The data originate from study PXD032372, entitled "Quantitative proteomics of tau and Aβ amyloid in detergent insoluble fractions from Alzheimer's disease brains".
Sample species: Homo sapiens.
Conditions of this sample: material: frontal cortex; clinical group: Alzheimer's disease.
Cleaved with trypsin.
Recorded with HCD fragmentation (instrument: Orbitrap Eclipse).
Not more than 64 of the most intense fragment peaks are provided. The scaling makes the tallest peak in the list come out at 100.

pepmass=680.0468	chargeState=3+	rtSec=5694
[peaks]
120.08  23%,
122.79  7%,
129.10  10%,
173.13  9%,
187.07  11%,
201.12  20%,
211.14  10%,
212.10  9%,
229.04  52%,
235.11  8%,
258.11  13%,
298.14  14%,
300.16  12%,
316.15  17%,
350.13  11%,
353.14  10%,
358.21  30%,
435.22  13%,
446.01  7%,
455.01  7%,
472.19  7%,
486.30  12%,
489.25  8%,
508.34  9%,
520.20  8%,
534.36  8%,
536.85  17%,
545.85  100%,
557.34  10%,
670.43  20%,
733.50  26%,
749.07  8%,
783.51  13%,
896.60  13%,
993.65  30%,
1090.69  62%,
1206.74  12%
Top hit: LSDFADALDPPLLIAKPNK 0.99
Mods: none | Elemental formula: C94H152N22O28 | Monoisotopic mass: 2037.1146 Da | Explained intensity: 68% | Order taken from the database: L1-S2, F4-D9, P17-K19
Matched peaks: 358.21 -> y3; 486.30 -> y4; 557.34 -> y5; 670.43 -> y6; 783.51 -> y7; 896.60 -> y8; 993.65 -> y9; 1090.69 -> y10; 545.85 -> y10++; 201.12 -> b2; 316.15 -> b3; 129.10 -> y1-H2O; 298.14 -> b3-H2O; 173.13 -> a2; 187.07 -> int(AD); 212.10 -> int(PN); 300.16 -> int(DAL); 350.13 -> int(SDF); 508.34 -> int(PLLIA); 534.36 -> int(PPLLI); 120.08 -> immonium F